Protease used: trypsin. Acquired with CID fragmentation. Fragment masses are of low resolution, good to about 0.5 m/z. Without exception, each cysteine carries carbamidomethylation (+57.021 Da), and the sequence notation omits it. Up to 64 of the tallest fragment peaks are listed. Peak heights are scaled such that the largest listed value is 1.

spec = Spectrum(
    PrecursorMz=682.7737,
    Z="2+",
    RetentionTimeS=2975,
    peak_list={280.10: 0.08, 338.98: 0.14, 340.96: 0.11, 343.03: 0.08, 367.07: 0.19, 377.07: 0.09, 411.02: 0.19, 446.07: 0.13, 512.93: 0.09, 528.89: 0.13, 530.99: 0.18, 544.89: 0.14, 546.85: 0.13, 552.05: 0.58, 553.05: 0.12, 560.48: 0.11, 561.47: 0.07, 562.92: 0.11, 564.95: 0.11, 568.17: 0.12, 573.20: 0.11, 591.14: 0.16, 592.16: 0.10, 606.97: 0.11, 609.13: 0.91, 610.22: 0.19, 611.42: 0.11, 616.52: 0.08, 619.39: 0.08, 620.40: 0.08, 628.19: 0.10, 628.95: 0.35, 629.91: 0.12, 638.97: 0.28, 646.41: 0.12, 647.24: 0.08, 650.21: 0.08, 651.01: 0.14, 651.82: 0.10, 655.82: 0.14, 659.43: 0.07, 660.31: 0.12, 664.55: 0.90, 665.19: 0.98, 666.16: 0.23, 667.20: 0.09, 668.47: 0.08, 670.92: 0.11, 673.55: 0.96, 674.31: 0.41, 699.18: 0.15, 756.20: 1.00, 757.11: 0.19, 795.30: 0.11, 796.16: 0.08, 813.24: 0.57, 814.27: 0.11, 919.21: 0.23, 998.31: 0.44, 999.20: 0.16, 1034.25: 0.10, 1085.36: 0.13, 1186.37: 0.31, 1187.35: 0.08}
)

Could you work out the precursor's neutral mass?
1363.533 Da, from (m/z − 1.00728) × 2.

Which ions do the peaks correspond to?
756.20 y(7)+
673.55 p-H2O++
609.13 b(5)+
552.05 y(5)+
813.24 b(7)+
998.31 b(9)+
1186.37 b(11)+
919.21 y(8)+
610.22 b(5)+ iso1
757.11 y(7)+ iso1
367.07 y(3)+
999.20 b(9)+ iso1
591.14 b(5)-H2O+
699.18 y(6)+
446.07 b(4)+
1085.36 b(10)+
553.05 y(5)+ iso1
795.30 b(7)-H2O+
814.27 b(7)+ iso1
1034.25 y(9)+
280.10 y(2)+
1187.35 b(11)+ iso1

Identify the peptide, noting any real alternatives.
QTTDYGFGQSTC
How sure: 99%